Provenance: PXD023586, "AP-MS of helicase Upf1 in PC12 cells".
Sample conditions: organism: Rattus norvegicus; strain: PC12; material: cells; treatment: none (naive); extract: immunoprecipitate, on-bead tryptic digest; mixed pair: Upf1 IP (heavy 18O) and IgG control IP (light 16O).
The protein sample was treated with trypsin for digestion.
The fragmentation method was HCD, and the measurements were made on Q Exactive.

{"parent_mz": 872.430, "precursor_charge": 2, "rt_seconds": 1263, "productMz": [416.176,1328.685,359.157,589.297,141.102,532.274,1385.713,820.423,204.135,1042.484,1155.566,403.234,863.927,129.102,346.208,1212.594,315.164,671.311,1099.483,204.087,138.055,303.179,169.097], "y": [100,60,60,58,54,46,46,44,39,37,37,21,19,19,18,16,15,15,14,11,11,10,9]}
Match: KDDPSQSNNLLGEAQK [strong]
Calculated monoisotopic mass: 1742.8435 Da
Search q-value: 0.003
Neutral mass: 1742.845 Da
Matched peaks: {"129.102": "y1-H2O", "346.208": "y3", "359.157": "b3", "532.274": "y5", "671.311": "b6", "863.927": "prec-NH3 2+", "1099.483": "b10", "1212.594": "b11", "1385.713": "y13"}